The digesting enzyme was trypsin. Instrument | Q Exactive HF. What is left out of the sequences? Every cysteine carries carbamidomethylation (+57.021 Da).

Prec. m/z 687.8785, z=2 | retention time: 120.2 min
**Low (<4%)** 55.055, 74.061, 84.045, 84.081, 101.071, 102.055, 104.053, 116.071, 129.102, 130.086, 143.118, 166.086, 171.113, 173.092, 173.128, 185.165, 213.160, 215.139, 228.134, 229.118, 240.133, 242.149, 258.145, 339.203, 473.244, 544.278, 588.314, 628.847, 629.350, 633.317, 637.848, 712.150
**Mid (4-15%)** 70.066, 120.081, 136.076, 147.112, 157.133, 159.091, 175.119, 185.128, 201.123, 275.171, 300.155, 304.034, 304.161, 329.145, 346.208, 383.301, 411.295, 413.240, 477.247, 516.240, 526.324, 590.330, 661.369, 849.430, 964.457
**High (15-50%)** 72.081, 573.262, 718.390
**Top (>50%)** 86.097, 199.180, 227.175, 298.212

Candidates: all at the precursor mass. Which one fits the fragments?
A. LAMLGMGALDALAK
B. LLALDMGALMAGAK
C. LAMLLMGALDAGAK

B - LLALDMGALMAGAK. The counts of b and y ions that match are 2 for A, 13 for B and 4 for C.

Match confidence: 99%
Identified fragments: {"147.112": "y1", "275.171": "y3", "346.208": "y4", "477.247": "y5", "590.330": "y6", "661.369": "y7", "718.390": "y8", "849.430": "y9", "964.457": "y10", "227.175": "b2", "298.212": "b3", "411.295": "b4", "526.324": "b5", "129.102": "y1-H2O", "130.086": "y1-NH3", "201.123": "y2-NH3", "258.145": "y3-NH3", "199.180": "a2", "383.301": "a4", "157.133": "internal LA-CO", "185.128": "internal LA", "229.118": "internal LD", "242.149": "internal GAL", "300.155": "internal ALD", "413.240": "internal LALD", "84.081": "K-NH3 immonium", "86.097": "L/I immonium", "104.053": "M immonium"}